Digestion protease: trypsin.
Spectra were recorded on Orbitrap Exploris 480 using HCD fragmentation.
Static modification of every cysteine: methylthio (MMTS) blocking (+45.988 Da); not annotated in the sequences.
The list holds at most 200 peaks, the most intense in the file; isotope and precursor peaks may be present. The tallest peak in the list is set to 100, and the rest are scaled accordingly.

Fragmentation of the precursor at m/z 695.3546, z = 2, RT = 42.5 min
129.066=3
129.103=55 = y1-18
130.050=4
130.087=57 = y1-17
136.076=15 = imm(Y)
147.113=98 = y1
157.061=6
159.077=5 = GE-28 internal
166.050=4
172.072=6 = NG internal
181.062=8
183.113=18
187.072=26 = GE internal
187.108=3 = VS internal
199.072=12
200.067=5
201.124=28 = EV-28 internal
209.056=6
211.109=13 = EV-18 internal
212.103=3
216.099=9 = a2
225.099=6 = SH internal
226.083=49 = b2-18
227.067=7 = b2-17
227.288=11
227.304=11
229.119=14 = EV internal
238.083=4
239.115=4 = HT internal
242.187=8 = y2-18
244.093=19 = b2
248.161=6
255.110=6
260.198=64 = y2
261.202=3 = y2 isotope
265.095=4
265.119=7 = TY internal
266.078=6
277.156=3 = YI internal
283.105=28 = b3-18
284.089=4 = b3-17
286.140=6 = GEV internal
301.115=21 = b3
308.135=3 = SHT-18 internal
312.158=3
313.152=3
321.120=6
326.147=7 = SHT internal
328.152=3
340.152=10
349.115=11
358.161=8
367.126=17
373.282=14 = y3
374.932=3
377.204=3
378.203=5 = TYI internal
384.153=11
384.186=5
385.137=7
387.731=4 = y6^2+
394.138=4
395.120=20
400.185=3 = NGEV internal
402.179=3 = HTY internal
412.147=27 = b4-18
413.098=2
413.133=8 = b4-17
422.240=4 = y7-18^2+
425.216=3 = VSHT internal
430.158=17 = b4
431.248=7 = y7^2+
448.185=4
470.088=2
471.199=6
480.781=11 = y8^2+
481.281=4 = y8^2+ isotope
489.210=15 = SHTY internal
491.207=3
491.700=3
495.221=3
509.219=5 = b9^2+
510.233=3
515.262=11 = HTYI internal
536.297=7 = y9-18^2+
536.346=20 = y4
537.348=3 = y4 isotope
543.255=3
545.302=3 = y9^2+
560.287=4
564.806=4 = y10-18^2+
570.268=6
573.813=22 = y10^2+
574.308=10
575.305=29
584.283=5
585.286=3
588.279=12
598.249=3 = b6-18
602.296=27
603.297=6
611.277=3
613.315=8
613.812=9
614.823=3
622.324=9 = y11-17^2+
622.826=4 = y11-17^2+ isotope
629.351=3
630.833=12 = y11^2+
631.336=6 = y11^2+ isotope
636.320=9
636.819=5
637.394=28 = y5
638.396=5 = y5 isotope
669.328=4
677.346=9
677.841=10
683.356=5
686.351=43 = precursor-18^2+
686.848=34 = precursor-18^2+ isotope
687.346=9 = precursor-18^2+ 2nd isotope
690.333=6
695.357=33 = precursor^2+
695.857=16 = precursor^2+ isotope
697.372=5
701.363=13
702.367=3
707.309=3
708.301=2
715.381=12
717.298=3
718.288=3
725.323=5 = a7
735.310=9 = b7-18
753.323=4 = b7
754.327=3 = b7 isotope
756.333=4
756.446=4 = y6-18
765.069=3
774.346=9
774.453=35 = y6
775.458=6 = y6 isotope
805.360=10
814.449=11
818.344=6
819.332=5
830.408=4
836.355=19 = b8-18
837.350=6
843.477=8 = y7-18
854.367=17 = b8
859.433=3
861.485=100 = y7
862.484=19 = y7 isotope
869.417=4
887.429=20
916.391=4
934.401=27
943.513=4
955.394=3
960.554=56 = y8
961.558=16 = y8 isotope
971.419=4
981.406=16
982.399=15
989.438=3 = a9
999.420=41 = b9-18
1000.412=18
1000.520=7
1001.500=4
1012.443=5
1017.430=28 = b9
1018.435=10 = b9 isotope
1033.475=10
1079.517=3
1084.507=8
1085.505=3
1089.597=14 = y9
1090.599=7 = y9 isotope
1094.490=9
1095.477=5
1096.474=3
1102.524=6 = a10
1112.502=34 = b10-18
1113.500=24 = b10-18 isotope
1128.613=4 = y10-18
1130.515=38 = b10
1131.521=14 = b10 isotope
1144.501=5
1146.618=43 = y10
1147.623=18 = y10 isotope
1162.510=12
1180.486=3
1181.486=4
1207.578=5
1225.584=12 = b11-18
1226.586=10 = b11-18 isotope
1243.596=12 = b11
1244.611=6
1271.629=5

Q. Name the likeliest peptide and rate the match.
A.
  ENGEVSHTYIIK	99%

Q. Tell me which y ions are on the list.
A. y1, y2, y3, y4, y5, y6, y7, y8, y9, y10 and y11.

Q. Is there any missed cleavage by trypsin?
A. Missed sites: 0.

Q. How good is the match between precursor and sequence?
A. Theoretical m/z 695.3541; mass error +0.8 ppm.

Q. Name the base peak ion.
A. The ion y7 accounts for m/z 861.485: the last 7 residues (SHTYIIK), charge 1+.